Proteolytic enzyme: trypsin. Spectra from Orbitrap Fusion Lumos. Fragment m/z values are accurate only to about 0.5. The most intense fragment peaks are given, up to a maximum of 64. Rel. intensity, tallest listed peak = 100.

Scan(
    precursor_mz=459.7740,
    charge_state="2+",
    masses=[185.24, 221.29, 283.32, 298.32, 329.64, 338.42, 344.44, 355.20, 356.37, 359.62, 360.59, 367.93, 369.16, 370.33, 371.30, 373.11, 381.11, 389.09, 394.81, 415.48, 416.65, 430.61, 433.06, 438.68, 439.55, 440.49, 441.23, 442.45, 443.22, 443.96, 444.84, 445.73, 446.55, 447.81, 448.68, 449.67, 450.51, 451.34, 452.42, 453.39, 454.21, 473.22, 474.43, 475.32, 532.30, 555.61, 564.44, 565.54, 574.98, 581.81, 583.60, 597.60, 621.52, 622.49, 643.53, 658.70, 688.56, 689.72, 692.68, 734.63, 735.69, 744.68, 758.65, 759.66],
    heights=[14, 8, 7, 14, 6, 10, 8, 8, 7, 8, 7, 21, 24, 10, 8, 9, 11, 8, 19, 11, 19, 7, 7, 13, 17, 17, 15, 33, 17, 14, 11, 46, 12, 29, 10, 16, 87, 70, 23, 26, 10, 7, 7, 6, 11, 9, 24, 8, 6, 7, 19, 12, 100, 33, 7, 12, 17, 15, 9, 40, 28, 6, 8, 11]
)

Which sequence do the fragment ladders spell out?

Precursor neutral mass is 917.533 Da (m/z 459.7740, charge state 2+).

Take water plus a proton (19.018) as the start and read the y series from the C-terminus:
y2 338.42: +319.40 = a gap that may be R + Y (this step gives no order)
y4 564.44: +226.02 = a gap that may be E + P, or L/I + L/I (this step gives no order)
y5 621.52: +57.08 = G
y6 734.63: +113.11 = L/I
The gap from the last y ion to the whole peptide (MH+) is 183.91, which corresponds to a gap that may be A + L/I, or P + S (this step gives no order)

b ladder (N-terminus first), start = proton (1.007):
b2 185.24: +184.23 = a gap that may be A + L/I, or P + S (this step gives no order)
b3 298.32: +113.08 = L/I
b4 355.20: +56.88 = G
b 744.68: +389.48 = a gap that this step does not resolve
Between the last b ion and the whole peptide (MH+ - H2O): 155.85 = R

Across the two ladders, b 744.68 to the complement of y 338.42: 163.55 = Y

Sequence with mass gaps: <184.23>LG<226.02>YR. Mass does not tell L from I, so L stands for either.

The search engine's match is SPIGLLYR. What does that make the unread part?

- SP: calculated 184.085, observed 184.23
- LL: calculated 226.168, observed 226.02
Peptide mass: 917.533 Da (calculated).

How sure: 99%
Ion assignments:
b2 185.24
b3 298.32
y2 338.42
b4 355.20
y6²⁺ 367.93
y7²⁺ 416.65
y4 564.44
y4 M+1 565.54
y5 621.52
y5 M+1 622.49
y6 734.63
b7 744.68